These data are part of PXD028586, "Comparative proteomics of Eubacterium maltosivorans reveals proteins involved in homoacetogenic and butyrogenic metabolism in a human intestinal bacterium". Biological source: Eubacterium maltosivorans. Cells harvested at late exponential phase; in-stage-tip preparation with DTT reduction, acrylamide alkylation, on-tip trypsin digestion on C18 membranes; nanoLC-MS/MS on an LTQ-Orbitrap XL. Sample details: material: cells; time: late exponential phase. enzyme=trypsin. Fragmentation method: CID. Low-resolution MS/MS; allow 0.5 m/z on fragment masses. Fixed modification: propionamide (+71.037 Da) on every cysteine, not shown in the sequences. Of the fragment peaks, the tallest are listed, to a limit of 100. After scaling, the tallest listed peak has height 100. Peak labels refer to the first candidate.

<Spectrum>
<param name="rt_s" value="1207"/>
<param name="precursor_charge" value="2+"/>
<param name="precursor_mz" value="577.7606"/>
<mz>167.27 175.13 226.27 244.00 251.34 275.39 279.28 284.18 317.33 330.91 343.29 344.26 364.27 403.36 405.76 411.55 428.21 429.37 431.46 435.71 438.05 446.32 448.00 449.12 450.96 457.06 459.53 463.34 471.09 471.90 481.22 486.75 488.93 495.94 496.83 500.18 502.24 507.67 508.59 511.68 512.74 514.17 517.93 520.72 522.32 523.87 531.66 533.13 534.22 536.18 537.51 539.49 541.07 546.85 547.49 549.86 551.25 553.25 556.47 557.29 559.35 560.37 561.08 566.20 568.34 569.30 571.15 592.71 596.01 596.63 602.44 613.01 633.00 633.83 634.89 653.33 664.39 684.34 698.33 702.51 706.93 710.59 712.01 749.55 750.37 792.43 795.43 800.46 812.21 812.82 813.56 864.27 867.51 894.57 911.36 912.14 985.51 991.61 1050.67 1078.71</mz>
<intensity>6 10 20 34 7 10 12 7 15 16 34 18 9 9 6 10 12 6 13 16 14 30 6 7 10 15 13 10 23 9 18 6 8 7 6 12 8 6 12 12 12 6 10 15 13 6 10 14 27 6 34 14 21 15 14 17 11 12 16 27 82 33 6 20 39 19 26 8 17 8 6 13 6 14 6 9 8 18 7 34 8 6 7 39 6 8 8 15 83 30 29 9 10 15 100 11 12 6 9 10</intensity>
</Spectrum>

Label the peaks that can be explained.
y3 +YQK = 438.05; y4 +D = 553.25; y5 +M = 684.34; y6 +Q = 812.21; y7 +V = 911.36; y8++ +E = 520.72; b2 +NE = 244.00; b3 +V = 343.29; b4 +Q = 471.09; y4-NH3 = 536.18; parent-H2O++ = 568.34; b4 iso1 = 471.90

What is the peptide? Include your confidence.
NEVQMDYQK (0.99)

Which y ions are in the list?
y3, y4, y5, y6, y7 and y8.

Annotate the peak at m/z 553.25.
m/z 553.25: y4, the last 4 residues (DYQK), charge 1+.

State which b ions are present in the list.
b2, b3 and b4.